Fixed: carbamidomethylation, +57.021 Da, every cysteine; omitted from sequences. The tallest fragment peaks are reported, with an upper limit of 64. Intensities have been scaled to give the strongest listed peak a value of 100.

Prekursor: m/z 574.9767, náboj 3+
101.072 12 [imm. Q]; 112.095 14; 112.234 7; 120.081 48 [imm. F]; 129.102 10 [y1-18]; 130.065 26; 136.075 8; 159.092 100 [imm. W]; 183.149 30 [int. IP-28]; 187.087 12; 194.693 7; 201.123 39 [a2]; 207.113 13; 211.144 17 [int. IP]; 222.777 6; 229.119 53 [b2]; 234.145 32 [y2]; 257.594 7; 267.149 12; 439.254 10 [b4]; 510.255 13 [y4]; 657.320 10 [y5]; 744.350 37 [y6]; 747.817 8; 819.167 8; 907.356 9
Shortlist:
#1 VEIPLWQLSFFESK [high, 90%]
Modified residues: none
Theoretical neutral mass: 1721.9029 Da
Precursor error: +3.1 ppm
Backbone bonds with an ion: 6 of 13
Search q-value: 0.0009

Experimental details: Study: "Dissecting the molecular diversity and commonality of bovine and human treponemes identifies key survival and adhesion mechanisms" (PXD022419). Sample details: organism: Treponema pedis; material: cell pellet. The digest was prepared with trypsin. Spectra from Q Exactive.